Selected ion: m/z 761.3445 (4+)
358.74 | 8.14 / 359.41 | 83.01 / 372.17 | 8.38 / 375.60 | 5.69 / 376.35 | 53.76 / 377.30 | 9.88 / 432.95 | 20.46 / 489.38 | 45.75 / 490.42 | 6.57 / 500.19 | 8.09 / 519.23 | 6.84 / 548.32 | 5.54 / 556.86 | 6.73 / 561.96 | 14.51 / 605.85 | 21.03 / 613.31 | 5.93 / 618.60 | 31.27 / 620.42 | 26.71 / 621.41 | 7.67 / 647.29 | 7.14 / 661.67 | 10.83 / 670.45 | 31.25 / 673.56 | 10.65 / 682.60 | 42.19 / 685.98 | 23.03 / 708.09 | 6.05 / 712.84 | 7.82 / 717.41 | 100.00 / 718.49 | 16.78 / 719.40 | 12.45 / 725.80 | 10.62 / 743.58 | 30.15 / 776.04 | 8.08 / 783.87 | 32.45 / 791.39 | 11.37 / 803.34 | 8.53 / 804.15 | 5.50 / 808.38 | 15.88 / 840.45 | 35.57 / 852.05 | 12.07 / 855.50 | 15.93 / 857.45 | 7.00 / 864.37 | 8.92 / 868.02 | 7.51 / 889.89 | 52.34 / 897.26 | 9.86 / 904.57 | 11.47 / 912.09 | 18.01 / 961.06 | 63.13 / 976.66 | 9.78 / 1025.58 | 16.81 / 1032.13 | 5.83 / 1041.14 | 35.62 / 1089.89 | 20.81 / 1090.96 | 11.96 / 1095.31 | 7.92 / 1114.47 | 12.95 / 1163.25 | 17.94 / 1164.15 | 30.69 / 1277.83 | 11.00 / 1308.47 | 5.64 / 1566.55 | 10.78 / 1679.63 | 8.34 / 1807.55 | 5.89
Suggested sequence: (tmt)-ELS(ph)EES(ph)EDEELQLEEFPMLK(tmt) (firm, 99%)
Modified residues: a TMT 6/10/11-plex tag on the N-terminus, phosphorylation on S3, phosphorylation on S6 and a TMT 6/10/11-plex tag on K20 | Formula: C120[13C]8H204N24[15N]2O52P2S | Precursor error: -1.1 ppm | Intensity explained: 73% | Backbone bonds with an ion: 13 of 19 | Protein match: DnaJ homolog subfamily C member 2 (DNAJC2, Q99543) | Organism: Homo sapiens | Measured neutral mass: 3041.349 Da | Order not shown by the fragments: E1-E5, S6-D8
Peak annotations: 376.35 y1; 489.38 y2; 620.42 y3; 717.41 y4; 864.37 y5; 432.95 y5^2+; 561.96 y7^2+; 618.60 y8^2+; 682.60 y9^2+; 803.34 y11^2+; 868.02 y12^2+; 897.26 b5; 1308.47 b8; 1566.55 b10; 783.87 b10^2+; 1679.63 b11; 840.45 b11^2+; 1807.55 b12; 904.57 b12^2+; 961.06 b13^2+; 1025.58 b14^2+; 1089.89 b15^2+; 670.45 b4-98; 1095.31 b7-98; 548.32 b7-98^2+; 605.85 b8-98^2+; 791.39 b11-98^2+; 855.50 b12-98^2+; 912.09 b13-98^2+; 1041.14 b15-98^2+; 1114.47 b16-98^2+; 1163.25 b17-98^2+; 359.41 b1 or y4^2+; 976.66 b14-98^2+ or y6-17; 1277.83 b18^2+ or y18-17^2+; 377.30 y1 13C; 490.42 y2 13C; 718.49 y4 13C

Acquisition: The sample derives from Homo sapiens. Sample details: strain: HEK293T; material: cells; extract: phosphopeptide enrichment (Fe-NTA); fraction: 3. Proteins were digested with trypsin. MS2 spectra: CID, acquired on Orbitrap Fusion Lumos. MS2 resolution: low (0.5 m/z tolerance).